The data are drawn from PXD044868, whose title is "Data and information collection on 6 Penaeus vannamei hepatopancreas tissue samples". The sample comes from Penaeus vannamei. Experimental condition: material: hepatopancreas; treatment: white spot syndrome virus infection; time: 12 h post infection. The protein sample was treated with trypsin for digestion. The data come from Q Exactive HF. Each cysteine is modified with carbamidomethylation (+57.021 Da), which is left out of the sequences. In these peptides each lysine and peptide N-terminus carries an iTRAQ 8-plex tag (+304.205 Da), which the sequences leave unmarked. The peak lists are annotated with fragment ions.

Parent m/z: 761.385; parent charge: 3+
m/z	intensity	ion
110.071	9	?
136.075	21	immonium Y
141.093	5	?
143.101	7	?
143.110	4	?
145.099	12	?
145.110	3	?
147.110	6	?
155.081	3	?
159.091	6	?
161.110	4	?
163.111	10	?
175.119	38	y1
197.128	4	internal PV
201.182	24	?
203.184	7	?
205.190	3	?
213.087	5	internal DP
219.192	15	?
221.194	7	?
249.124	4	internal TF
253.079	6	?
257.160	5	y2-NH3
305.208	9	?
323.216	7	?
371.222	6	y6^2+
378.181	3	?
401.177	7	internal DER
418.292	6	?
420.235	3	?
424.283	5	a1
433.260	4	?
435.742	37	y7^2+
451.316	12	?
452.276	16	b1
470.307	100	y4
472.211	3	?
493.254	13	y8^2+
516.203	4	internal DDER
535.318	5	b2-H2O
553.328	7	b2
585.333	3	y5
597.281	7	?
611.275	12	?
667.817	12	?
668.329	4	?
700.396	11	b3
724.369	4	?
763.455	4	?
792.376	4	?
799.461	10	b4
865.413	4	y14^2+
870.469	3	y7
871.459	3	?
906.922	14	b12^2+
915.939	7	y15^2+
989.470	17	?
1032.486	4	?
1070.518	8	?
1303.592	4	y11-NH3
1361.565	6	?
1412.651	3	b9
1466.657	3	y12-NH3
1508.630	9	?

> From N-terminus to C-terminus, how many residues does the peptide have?
It has 16 residues.

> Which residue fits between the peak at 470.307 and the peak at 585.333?
The spacing of 115.026 matches aspartate (D), whose residue mass is 115.027.

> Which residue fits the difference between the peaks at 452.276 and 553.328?
The match is threonine (T): gap 101.052, residue mass 101.048.

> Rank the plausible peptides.
FTFVYGYDDERDPVVR
How sure: confident

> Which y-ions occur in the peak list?
y1, y4, y5, y6, y7, y8, y14 and y15.

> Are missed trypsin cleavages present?
Cleavage did not occur after R11; the total is 1.

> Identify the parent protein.
Integrin (C7M84_012147, A0A423SZR6), residues 545 to 560.